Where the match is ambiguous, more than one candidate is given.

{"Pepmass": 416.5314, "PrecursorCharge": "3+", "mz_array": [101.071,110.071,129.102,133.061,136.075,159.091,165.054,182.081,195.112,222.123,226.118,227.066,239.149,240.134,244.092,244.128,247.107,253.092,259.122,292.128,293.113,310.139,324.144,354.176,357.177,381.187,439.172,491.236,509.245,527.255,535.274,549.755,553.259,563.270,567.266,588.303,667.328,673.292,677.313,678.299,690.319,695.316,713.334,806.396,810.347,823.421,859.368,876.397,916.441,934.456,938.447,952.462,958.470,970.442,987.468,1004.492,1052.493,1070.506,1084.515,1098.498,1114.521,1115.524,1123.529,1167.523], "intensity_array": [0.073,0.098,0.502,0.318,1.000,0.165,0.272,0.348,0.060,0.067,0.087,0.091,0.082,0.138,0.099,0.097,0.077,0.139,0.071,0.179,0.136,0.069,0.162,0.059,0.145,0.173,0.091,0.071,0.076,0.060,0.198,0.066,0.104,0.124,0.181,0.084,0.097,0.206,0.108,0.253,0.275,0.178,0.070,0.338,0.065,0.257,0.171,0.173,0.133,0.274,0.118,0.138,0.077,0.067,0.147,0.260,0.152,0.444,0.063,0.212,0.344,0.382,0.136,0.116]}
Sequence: DQKWHDKQY
Conf.: 0.99
Calculated mass: 1246.5731 Da
Precursor error: -0.6 ppm
Matched intensity: 50%
Bonds covered: 7 of 8
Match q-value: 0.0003
Order not shown by the fragments: D1-Q2
Peak identities: {"101.071": "Q immonium", "110.071": "H immonium", "136.075": "Y immonium", "159.091": "W immonium", "182.081": "y1", "227.066": "b2-NH3", "244.092": "b2", "244.128": "int DK", "253.092": "int HD", "292.128": "y2-H2O", "293.113": "y2-NH3", "310.139": "y2", "324.144": "int WH", "354.176": "b3-H2O", "381.187": "int HDK", "439.172": "int WHD", "509.245": "int HDKQ", "553.259": "y4", "567.266": "int KWHD", "673.292": "y5-NH3", "677.313": "b5-H2O", "678.299": "b5-NH3", "690.319": "y5", "810.347": "b6", "859.368": "y6-NH3", "876.397": "y6", "938.447": "b7", "987.468": "y7-NH3", "1004.492": "y7", "1115.524": "y8-NH3"}

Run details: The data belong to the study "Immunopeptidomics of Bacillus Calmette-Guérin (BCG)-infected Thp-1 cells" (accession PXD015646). Sample conditions: organism: Homo sapiens infected with Mycobacterium bovis BCG; strain: THP-1; material: macrophage-like cells (PMA-differentiated); treatment: infection with BCG-GFP; extract: HLA class I-bound peptides (W6/32 immunoprecipitation); fraction: pooled odd HPLC fractions. No protease step here; the peptides were measured undigested. MS used: Orbitrap Fusion Lumos.